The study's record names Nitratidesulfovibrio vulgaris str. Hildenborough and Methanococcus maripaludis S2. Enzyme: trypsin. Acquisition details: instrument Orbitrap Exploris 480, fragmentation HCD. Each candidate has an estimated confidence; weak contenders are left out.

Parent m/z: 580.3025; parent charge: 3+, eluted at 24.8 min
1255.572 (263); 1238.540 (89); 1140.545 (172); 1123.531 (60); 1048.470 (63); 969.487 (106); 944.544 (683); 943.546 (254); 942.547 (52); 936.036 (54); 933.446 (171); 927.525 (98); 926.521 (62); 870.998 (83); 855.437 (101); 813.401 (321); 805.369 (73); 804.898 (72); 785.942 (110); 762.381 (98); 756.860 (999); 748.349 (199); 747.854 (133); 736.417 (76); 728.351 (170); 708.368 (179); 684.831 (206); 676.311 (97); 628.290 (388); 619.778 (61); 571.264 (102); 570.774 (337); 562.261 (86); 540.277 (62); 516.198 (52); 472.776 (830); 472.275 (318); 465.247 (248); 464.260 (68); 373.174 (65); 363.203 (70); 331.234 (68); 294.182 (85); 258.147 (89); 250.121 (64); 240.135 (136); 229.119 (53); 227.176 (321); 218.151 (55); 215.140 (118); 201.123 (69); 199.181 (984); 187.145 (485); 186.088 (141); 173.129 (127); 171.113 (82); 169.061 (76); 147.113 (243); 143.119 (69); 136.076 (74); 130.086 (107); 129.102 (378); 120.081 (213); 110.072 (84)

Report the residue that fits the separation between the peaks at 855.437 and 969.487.
The gap equals 114.050 and corresponds to asparagine (N), which has a residue mass of 114.043.

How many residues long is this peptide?
16 residues in total.

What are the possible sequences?
ILGSIDGNNFKN(deam)GNFK (confidence 0.99)

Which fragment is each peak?
756.860 = y14^2+, 199.181 = a2, 628.290 = y11^2+, 129.102 = y1-18, 570.774 = y10^2+, 813.401 = y15^2+, 227.176 = b2, 1255.572 = y11, 465.247 = y4, 147.113 = y1, 120.081 = imm. F, 684.831 = y12^2+, 748.349 = y14-17^2+, 708.368 = y6, 1140.545 = y10, 728.351 = y13^2+, 240.135 = internal LGS-18, 747.854 = y14-18^2+, 173.129 = internal SI-28, 130.086 = y1-17, 969.487 = y8, 855.437 = y7, 1238.540 = y11-17, 258.147 = internal LGS, 562.261 = y10-17^2+, 294.182 = y2, 171.113 = internal LG, 201.123 = internal SI, 143.119 = internal LG-28, 373.174 = internal GSID, 619.778 = y11-17^2+, 229.119 = internal ID

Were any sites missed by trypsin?
Number missed: 1, directly after K11.

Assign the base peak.
m/z 756.860 is y14^2+: the last 14 residues (GSIDGNNFKNGNFK), charge 2+.

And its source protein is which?
Aspartate-semialdehyde dehydrogenase (asd, Q6LXG0, Methanococcus maripaludis), residues 215 to 230.

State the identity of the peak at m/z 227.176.
The signal at m/z 227.176 corresponds to b2, namely the first 2 residues (IL), charge 1+.